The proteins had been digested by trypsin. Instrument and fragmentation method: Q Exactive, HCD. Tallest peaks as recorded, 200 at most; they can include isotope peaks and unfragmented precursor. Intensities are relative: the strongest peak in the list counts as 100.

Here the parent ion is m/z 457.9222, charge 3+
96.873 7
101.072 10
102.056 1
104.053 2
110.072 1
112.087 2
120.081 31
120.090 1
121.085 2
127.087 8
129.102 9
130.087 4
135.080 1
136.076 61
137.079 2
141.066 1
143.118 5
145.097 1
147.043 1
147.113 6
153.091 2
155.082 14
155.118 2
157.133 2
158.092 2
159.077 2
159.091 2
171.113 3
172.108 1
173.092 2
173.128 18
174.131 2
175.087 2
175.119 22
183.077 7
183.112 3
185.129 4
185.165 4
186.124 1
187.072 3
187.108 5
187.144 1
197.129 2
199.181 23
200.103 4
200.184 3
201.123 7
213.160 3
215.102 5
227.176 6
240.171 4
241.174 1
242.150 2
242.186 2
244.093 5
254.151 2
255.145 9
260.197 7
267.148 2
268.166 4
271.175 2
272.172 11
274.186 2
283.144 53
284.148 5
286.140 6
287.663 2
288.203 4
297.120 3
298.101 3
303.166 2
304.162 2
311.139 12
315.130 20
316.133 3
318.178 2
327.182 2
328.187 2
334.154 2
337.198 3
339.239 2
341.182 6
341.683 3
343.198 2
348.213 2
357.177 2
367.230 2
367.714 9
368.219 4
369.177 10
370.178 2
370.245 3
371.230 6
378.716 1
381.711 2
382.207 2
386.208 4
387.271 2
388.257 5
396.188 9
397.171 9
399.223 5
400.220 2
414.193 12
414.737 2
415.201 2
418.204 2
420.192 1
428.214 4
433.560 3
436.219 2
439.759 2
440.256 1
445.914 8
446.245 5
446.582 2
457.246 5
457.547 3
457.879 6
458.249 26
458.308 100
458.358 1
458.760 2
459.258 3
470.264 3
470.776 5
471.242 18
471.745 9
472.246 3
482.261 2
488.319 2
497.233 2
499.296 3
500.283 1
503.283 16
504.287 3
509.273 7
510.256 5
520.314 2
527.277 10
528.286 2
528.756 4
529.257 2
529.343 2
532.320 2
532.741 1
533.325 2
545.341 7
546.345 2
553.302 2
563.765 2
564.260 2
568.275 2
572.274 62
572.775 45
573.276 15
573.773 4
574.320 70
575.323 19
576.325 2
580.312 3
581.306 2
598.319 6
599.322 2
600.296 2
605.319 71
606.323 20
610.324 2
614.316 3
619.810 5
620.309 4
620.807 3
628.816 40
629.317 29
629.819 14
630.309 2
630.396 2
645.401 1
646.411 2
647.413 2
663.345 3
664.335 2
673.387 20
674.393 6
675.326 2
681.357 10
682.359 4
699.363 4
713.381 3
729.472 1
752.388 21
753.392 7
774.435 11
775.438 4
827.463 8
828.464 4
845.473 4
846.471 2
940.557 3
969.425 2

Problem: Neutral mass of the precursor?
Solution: 1370.745 Da, which is the difference m/z − 1.00728 multiplied by 3.

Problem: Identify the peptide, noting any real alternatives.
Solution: QADVLATVADQLK
Conf.: 0.99

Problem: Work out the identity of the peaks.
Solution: 147.113 is y_1+, 260.197 is y_2+, 388.257 is y_3+, 503.283 is y_4+, 574.320 is y_5+, 287.663 is y_5++, 673.387 is y_6+, 337.198 is y_6++, 774.435 is y_7+, 845.473 is y_8+, 200.103 is b_2+, 315.130 is b_3+, 598.319 is b_6+, 699.363 is b_7+, 129.102 is y_1-H2O+, 130.087 is y_1-NH3+, 242.186 is y_2-H2O+, 370.245 is y_3-H2O+, 371.230 is y_3-NH3+, 378.716 is y_7-H2O++, 827.463 is y_8-H2O+, 470.776 is y_9-H2O++, 520.314 is y_10-H2O++, 183.077 is b_2-NH3+, 297.120 is b_3-H2O+, 298.101 is b_3-NH3+, 396.188 is b_4-H2O+, 397.171 is b_4-NH3+, 509.273 is b_5-H2O+, 510.256 is b_5-NH3+, 580.312 is b_6-H2O+, 681.357 is b_7-H2O+, 101.072 is a_1+, 172.108 is a_2+, 286.140 is int. ADV, 328.187 is int. DVL, 343.198 is int. ATVA, 357.177 is int. DQL, 399.223 is int. ADVL, 428.214 is int. ADQL, 316.133 is b_3+ M+1, 504.287 is y_4+ M+1, 575.323 is y_5+ M+1, 576.325 is y_5+ M+2, 599.322 is b_6+ M+1, 674.393 is y_6+ M+1, 682.359 is b_7-H2O+ M+1, 775.438 is y_7+ M+1, 828.464 is y_8-H2O+ M+1, 846.471 is y_8+ M+1

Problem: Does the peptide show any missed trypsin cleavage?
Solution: No.